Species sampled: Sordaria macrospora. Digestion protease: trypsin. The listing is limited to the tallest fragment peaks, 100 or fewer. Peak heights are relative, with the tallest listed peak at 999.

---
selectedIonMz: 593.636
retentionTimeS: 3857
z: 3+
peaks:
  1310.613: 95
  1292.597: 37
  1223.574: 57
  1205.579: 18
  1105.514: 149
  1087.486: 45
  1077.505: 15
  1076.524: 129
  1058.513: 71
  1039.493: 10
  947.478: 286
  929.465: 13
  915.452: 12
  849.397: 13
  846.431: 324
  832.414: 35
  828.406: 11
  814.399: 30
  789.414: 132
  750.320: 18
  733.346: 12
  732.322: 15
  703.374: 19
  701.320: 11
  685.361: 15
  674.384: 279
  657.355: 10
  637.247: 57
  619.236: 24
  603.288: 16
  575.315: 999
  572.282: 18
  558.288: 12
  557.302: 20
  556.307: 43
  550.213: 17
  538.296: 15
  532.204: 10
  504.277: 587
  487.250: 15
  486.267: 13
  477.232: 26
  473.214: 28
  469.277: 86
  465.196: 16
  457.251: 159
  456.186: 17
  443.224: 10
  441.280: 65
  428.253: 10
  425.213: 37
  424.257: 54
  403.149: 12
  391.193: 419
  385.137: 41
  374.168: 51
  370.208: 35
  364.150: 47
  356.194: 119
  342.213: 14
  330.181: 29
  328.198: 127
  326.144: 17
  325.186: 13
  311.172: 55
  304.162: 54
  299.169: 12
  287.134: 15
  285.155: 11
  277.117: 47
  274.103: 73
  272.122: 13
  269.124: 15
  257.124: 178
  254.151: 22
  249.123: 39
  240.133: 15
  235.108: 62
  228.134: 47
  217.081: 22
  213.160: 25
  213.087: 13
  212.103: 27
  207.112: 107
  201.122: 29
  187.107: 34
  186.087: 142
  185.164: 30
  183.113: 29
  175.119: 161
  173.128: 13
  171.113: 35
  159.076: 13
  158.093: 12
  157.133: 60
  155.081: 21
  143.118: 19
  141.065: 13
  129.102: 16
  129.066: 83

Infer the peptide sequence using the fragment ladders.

A neutral mass of 1777.886 Da follows from the precursor at m/z 593.636 with charge 3+.

y series read C-terminus first; origin at water plus a proton (19.018):
y1 175.119: +156.101 = R
y2 304.162: +129.043 = E
y3 391.193: +87.031 = S
y4 504.277: +113.084 = L/I
y5 575.315: +71.038 = A
y6 674.384: +99.069 = V
y7 789.414: +115.030 = D
y8 846.431: +57.017 = G
y9 947.478: +101.047 = T
y10 1076.524: +129.046 = E
y12 1310.613: +234.089 = a gap, perhaps A + Y, or F + S
From: last y ion; to: whole peptide (MH+); difference: 468.28 = an unassigned stretch

b ladder as read from the N-terminus, with a proton (1.007) as the base:
b(n) 129.066: +128.059 = a gap, perhaps Q, or A + G
b(n) 186.087: +57.021 = G
b(n) 257.124: +71.037 = A
b(n) 356.194: +99.070 = V
b(n) 469.277: +113.083 = L/I
b(n) 556.307: +87.030 = S
b(n) 703.374: +147.067 = F
b(n) 832.414: +129.040 = E
b(n) 1105.514: +273.100 = a gap, perhaps C(+57.02) + L/I, or S + W

Putting the steps together: <gap 128.059>GAVLSFETGDVALSER. This is not a full sequence. L = Leu or Ile.

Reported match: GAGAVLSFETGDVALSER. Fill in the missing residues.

- GA: calculated 128.059, observed 128.059
The peptide's calculated mass is 1777.885 Da.

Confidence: confident, 99%
Assignments: 175.119 -> y1 | 304.162 -> y2 | 391.193 -> y3 | 504.277 -> y4 | 575.315 -> y5 | 674.384 -> y6 | 789.414 -> y7 | 846.431 -> y8 | 947.478 -> y9 | 1076.524 -> y10 | 1310.613 -> y12 | 129.066 -> b2 | 186.087 -> b3 | 257.124 -> b4 | 356.194 -> b5 | 469.277 -> b6 | 556.307 -> b7 | 703.374 -> b8 | 832.414 -> b9 | 1105.514 -> b12 | 287.134 -> y2-NH3 | 374.168 -> y3-NH3 | 486.267 -> y4-H2O | 487.250 -> y4-NH3 | 557.302 -> y5-H2O | 558.288 -> y5-NH3 | 657.355 -> y6-NH3 | 929.465 -> y9-H2O | 1058.513 -> y10-H2O | 1205.579 -> y11-H2O | 603.288 -> y11-H2O++ | 1292.597 -> y12-H2O | 538.296 -> b7-H2O | 685.361 -> b8-H2O | 915.452 -> b10-H2O | 158.093 -> a3 | 328.198 -> a5 | 441.280 -> a6 | 141.065 -> int. TG-H2O | 143.118 -> int. AV-CO | 159.076 -> int. TG | 171.113 -> int. AV | 173.128 -> int. LS-CO | 183.113 -> int. LS-H2O | 185.164 -> int. VL-CO | 201.122 -> int. LS | 207.112 -> int. SF-CO | 213.160 -> int. VL | 217.081 -> int. SE | 228.134 -> int. GAV | 235.108 -> int. SF | 249.123 -> int. FE-CO | 272.122 -> int. GDV | 274.103 -> int. TGD | 277.117 -> int. FE | 299.169 -> int. AGAV | 364.150 -> int. SFE | 403.149 -> int. ETGD | 465.196 -> int. SFET | 477.232 -> int. LSFE